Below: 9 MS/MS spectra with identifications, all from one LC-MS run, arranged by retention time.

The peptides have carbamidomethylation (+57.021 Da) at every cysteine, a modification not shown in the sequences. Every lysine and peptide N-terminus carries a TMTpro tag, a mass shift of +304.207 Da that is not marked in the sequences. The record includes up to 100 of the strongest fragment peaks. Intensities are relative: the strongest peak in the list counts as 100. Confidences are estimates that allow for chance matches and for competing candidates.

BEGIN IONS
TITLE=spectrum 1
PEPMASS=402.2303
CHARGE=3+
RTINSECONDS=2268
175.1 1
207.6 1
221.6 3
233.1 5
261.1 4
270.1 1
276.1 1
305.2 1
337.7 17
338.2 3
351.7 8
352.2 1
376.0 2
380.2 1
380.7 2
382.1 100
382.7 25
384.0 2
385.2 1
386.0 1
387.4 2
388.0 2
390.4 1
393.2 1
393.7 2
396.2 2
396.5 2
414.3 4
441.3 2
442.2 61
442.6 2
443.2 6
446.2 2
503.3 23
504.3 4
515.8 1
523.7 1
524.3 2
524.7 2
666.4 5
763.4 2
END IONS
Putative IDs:
1. HPYGGITR (confidence 99%)
Residues the ladder does not order: G5-R8
Fragment matches: 446.2 [y4], 503.3 [y5], 666.4 [y6], 763.4 [y7], 382.1 [y7^2], 442.2 [b1], 221.6 [b1^2], 351.7 [b3^2], 414.3 [a1], 504.3 [y5 M+1]

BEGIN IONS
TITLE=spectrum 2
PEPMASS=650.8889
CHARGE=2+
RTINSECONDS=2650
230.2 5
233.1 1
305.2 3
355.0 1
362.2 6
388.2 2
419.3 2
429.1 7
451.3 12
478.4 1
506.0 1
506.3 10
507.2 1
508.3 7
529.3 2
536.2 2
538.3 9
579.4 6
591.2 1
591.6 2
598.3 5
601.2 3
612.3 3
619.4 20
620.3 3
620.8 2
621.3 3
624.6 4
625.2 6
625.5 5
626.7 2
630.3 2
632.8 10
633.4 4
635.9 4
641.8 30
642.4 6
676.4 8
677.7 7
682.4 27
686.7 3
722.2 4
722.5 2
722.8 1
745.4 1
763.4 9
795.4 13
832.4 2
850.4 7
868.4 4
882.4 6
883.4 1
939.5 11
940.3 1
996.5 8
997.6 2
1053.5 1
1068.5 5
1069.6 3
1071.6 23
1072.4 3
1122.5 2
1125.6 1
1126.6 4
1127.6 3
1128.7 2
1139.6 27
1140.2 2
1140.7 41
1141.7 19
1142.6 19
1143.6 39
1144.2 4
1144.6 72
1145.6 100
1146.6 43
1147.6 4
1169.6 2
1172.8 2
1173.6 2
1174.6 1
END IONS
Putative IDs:
1. GGSLGSSK (confidence 99%)
Residues the ladder does not order: none
Fragment matches: 451.3 [y1], 538.3 [y2], 682.4 [y4], 795.4 [y5], 939.5 [y7], 362.2 [b1], 419.3 [b2], 506.3 [b3], 619.4 [b4], 676.4 [b5], 763.4 [b6], 850.4 [b7], 641.8 [precursor-18^2], 507.2 [b3 M+1], 620.3 [b4 M+1], 940.3 [y7 M+1]

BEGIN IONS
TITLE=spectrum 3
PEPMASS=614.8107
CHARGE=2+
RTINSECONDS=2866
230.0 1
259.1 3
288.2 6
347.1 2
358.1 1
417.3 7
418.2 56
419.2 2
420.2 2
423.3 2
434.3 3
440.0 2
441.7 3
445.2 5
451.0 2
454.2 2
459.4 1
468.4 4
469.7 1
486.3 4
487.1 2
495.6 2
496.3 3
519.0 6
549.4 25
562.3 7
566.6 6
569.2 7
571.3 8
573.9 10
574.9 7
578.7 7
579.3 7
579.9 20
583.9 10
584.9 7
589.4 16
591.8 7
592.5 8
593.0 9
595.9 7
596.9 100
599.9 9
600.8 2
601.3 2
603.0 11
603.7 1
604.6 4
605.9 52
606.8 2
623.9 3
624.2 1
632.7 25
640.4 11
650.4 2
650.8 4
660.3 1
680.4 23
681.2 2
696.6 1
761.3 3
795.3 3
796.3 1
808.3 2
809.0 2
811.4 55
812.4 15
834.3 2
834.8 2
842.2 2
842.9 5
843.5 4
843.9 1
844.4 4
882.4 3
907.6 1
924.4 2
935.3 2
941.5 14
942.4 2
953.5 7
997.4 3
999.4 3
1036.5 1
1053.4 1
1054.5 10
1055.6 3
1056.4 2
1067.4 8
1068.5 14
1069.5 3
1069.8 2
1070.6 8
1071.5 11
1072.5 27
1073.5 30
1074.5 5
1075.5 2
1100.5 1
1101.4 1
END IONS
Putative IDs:
1. EDFDAATR (confidence 99%)
Residues the ladder does not order: F3-D4
Fragment matches: 418.2 [y4], 680.4 [y6], 795.3 [y7], 434.3 [b1], 549.4 [b2], 811.4 [b4], 882.4 [b5], 953.5 [b6], 1054.5 [b7], 605.9 [precursor-18^2], 419.2 [y4 M+1], 681.2 [y6 M+1], 796.3 [y7 M+1], 812.4 [b4 M+1], 1055.6 [b7 M+1]

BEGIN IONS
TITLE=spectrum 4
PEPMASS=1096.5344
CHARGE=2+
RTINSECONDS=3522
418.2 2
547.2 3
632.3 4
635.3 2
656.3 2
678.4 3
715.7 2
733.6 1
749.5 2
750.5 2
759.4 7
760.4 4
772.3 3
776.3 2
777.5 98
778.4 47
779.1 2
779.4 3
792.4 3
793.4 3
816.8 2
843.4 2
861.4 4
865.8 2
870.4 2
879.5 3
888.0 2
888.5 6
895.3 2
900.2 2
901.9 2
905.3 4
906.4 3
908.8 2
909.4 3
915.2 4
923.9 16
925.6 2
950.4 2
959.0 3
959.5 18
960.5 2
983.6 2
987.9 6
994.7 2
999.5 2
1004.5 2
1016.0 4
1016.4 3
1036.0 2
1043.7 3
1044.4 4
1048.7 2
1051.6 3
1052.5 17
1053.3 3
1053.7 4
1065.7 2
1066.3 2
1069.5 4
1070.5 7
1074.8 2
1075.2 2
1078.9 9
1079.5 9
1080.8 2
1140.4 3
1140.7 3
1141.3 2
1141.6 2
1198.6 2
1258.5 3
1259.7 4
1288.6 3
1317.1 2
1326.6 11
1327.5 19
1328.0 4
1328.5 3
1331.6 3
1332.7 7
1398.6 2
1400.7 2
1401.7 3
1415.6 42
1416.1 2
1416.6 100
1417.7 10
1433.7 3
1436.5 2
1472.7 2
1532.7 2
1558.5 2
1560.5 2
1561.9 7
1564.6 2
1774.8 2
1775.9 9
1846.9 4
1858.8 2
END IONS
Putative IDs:
1. SGQTVPENDVTQDVAAGEA (confidence 90%)
Residues the ladder does not order: S1-T4, P6-V10, T11-Q12, D13-V14, A15-A19
Fragment matches: 418.2 [y5], 632.3 [y7], 861.4 [y9], 1415.6 [y14], 678.4 [b4], 777.5 [b5], 1331.6 [b10], 759.4 [b5-18], 778.4 [b5 M+1]

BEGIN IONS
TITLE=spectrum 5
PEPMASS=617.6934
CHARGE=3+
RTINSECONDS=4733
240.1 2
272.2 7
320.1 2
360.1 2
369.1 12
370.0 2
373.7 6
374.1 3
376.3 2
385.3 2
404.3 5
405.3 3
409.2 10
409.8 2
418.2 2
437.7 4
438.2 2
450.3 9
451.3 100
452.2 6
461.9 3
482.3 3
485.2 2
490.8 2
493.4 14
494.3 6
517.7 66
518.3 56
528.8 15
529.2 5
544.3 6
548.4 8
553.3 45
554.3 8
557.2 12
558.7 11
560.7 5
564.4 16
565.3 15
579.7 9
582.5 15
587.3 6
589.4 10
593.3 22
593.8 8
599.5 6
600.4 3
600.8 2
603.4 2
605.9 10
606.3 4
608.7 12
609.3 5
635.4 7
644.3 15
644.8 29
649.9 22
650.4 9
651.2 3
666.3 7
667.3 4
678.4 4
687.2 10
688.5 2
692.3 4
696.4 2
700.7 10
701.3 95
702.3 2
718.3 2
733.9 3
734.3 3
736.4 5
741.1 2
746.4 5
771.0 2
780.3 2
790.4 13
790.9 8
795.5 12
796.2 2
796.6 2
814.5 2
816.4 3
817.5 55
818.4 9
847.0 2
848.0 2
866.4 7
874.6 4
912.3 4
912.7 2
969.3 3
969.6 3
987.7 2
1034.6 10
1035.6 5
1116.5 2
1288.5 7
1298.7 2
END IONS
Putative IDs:
1. AELAGAPAAELPALPR (confidence 99%)
Residues the ladder does not order: E2-G5, P7-A8, P12-A13, P15-R16
Fragment matches: 272.2 [y2], 553.3 [y5], 666.3 [y6], 795.5 [y7], 866.4 [y8], 1034.6 [y10], 517.7 [y10^2], 376.3 [b1], 746.4 [b5], 817.5 [b6], 409.2 [b6^2], 493.4 [b8^2], 528.8 [b9^2], 593.3 [b10^2], 1298.7 [b11], 649.9 [b11^2], 733.9 [b13^2], 790.4 [b14^2], 554.3 [y5 M+1], 818.4 [b6 M+1], 1035.6 [y10 M+1]

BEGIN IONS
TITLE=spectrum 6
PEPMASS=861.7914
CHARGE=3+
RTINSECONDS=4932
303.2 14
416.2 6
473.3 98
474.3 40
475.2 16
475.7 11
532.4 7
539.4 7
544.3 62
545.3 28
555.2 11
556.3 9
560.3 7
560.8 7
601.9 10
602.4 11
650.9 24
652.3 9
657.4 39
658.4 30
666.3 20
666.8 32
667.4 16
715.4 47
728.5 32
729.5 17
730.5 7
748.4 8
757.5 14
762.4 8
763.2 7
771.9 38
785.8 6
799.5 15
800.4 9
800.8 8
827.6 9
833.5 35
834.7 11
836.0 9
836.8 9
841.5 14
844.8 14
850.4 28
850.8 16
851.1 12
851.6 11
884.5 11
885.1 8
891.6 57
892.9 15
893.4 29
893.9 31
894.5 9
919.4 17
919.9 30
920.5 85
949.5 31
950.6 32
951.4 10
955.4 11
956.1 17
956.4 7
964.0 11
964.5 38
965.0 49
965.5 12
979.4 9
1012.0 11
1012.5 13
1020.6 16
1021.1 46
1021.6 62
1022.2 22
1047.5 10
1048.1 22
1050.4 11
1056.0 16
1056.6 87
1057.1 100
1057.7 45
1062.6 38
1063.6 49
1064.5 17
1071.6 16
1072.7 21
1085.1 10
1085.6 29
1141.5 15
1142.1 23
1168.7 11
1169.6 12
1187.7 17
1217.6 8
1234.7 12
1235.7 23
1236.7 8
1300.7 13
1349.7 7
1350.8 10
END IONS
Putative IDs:
1. TDDTIVIGTEYGNTAALAGLQR (confidence 90%)
Residues the ladder does not order: T1-I5, T9-E10, G12-T14, Q21-R22
Fragment matches: 303.2 [y2], 416.2 [y3], 473.3 [y4], 544.3 [y5], 657.4 [y6], 728.5 [y7], 799.5 [y8], 1071.6 [y11], 1234.7 [y12], 850.4 [b5], 949.5 [b6], 1062.6 [b7], 560.3 [b8^2], 1349.7 [b10], 893.4 [b14^2], 964.5 [b16^2], 1020.6 [b17^2], 1217.6 [y12-17], 474.3 [y4 M+1], 545.3 [y5 M+1], 729.5 [y7 M+1], 800.4 [y8 M+1]

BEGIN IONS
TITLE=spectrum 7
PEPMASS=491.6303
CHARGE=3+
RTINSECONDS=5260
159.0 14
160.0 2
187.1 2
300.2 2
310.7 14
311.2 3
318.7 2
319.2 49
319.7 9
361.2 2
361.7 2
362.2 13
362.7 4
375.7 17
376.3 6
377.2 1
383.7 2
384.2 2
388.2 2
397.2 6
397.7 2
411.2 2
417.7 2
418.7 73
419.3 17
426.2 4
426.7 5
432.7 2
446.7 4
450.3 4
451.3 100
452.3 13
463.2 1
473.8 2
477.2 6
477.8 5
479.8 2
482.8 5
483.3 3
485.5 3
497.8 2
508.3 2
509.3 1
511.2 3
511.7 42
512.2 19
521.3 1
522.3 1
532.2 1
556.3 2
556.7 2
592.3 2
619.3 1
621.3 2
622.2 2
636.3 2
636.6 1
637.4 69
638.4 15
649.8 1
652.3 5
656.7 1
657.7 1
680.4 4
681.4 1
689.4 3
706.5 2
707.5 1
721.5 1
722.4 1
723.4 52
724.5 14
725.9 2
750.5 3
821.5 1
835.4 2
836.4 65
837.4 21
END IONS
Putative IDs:
1. EFAALWK (confidence 95%)
Residues the ladder does not order: E1-F2
Fragment matches: 451.3 [y1], 637.4 [y2], 319.2 [y2^2], 750.5 [y3], 375.7 [y3^2], 446.7 [y5^2], 652.3 [b3], 723.4 [b4], 362.2 [b4^2], 836.4 [b5], 418.7 [b5^2], 511.7 [b6^2], 159.0 [Imm-W], 452.3 [y1 M+1], 638.4 [y2 M+1], 724.5 [b4 M+1], 837.4 [b5 M+1]

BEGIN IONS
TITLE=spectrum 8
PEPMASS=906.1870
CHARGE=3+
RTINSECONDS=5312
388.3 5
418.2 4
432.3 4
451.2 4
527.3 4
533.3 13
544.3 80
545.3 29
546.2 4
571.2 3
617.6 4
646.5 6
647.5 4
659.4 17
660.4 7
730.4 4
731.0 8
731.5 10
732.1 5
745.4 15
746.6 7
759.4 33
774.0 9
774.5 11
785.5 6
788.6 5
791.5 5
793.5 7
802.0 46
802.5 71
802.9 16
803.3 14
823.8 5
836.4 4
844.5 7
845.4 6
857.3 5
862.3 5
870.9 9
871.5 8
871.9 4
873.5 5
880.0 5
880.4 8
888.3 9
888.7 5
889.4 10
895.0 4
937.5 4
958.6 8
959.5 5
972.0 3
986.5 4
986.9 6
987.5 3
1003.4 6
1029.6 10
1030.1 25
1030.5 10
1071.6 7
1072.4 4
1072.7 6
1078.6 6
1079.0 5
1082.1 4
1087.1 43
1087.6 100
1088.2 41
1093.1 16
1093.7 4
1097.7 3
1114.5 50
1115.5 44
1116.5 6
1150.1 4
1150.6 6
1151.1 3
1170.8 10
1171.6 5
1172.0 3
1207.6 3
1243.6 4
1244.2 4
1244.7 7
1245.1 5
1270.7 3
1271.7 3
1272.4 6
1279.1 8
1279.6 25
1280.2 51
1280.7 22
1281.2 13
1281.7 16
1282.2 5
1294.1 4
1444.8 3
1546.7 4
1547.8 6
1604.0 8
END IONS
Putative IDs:
1. LDLVVNIVKPSGVDDPNSAR (confidence 99%)
Residues the ladder does not order: P10-G12, P16-A19
Fragment matches: 544.3 [y5], 659.4 [y6], 774.5 [y7], 873.5 [y8], 1114.5 [y11], 1546.7 [y12], 774.0 [y12^2], 880.4 [y14^2], 418.2 [b1], 533.3 [b2], 646.5 [b3], 745.4 [b4], 844.5 [b5], 958.6 [b6], 1071.6 [b7], 1170.8 [b8], 802.5 [b9^2], 1030.1 [b14^2], 1087.1 [b15^2], 1271.7 [b19^2], 545.3 [y5 M+1], 660.4 [y6 M+1], 746.6 [b4 M+1], 959.5 [b6 M+1], 1115.5 [y11 M+1], 1171.6 [b8 M+1]

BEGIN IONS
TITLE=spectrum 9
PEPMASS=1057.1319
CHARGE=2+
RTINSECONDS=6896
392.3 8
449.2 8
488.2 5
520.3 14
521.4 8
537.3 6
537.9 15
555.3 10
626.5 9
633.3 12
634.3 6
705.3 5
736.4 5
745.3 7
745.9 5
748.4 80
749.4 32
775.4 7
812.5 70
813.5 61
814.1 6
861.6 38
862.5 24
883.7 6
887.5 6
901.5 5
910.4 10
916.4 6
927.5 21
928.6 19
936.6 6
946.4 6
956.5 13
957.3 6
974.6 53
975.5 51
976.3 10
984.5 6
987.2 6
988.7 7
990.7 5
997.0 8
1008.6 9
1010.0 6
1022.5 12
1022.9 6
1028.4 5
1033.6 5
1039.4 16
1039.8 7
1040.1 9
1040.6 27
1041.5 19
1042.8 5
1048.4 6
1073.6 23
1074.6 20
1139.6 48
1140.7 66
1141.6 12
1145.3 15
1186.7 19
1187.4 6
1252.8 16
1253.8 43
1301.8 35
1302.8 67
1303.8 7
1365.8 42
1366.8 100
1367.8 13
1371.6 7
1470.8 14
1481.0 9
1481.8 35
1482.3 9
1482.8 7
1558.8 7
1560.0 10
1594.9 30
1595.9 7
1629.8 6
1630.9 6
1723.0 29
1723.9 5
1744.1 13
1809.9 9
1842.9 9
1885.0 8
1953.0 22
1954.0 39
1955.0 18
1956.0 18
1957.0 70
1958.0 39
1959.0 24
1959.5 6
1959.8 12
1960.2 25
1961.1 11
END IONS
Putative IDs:
1. SGALDLIVIDSVAALVPR (confidence 99%)
Residues the ladder does not order: S11-V12, L15-R18
Fragment matches: 555.3 [y5], 626.5 [y6], 812.5 [y8], 927.5 [y9], 1040.6 [y10], 1139.6 [y11], 1252.8 [y12], 1365.8 [y13], 1481.0 [y14], 392.3 [b1], 449.2 [b2], 520.3 [b3], 633.3 [b4], 748.4 [b5], 974.6 [b7], 1073.6 [b8], 1186.7 [b9], 1301.8 [b10], 1558.8 [b13], 1629.8 [b14], 537.3 [y5-18], 910.4 [y9-17], 1022.5 [y10-18], 956.5 [b7-18], 861.6 [b6 or y17^2], 634.3 [b4 M+1], 749.4 [b5 M+1], 1041.5 [y10 M+1], 1074.6 [b8 M+1], 1630.9 [b14 M+1]

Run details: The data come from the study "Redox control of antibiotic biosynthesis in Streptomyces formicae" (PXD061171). This sample is of Streptomyces formicae origin. Sample details: material: whole-cell biomass; medium: SFM agar; time: 5 days growth. The proteins had been digested by trypsin. The peptide ions were fragmented by CID; the mass spectrometer was Orbitrap Eclipse. Fragment masses are of low resolution, good to about 0.5 m/z.